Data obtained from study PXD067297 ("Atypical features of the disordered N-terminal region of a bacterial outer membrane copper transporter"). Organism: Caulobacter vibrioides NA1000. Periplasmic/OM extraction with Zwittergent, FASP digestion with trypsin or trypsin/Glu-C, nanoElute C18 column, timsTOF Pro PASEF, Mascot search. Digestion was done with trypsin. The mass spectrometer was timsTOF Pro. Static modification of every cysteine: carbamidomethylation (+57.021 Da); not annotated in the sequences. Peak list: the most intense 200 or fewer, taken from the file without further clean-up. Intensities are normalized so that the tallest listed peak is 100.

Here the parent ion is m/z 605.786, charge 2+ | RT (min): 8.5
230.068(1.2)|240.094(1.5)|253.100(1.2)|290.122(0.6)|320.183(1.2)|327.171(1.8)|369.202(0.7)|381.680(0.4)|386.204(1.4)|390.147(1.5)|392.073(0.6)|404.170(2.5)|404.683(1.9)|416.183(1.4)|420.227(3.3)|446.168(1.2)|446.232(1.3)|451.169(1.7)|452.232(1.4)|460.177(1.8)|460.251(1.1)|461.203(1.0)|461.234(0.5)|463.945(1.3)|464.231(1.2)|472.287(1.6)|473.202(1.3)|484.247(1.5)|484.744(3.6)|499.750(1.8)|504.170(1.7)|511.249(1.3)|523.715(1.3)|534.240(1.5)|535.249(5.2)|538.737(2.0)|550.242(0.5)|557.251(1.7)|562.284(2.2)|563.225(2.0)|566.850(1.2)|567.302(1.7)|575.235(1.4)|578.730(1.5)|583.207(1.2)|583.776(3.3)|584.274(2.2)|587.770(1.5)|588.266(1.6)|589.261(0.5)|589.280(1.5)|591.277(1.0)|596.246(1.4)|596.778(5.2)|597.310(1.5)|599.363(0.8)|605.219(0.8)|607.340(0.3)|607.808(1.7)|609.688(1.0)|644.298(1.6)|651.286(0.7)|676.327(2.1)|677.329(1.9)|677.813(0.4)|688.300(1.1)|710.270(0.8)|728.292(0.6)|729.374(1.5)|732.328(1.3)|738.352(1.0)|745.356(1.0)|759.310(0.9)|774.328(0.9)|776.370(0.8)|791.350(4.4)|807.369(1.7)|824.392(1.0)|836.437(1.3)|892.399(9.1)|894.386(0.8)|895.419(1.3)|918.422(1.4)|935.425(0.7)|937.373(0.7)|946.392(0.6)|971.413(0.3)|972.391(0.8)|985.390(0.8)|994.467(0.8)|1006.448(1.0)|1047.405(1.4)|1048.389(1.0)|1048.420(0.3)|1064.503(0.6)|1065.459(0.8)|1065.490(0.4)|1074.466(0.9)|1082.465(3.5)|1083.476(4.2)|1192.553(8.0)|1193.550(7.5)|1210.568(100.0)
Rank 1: KW[+3.9949]TDNTGQEK (0.90)
Formula: C50H79N15O20
Matched intensity: 56%
Bonds covered: 8 of 9
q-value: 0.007
Organism: Caulobacter vibrioides
Measured neutral mass: 1209.557 Da
Peak labels: 461.234: y4+, 562.284: y5+, 676.327: y6+, 791.350: y7+, 892.399: y8+, 1082.465: y9+, 420.227: b3+, 535.249: b4+, 807.369: b7+, 935.425: b8+, 386.204: y3-H2O+, 774.328: y7-NH3+, 1065.459: y9-NH3+, 732.328: b6-H2O+, 596.778: prec-H2O++, 1210.568: prec+, 677.329: y6+ iso1, 1083.476: y9+ iso1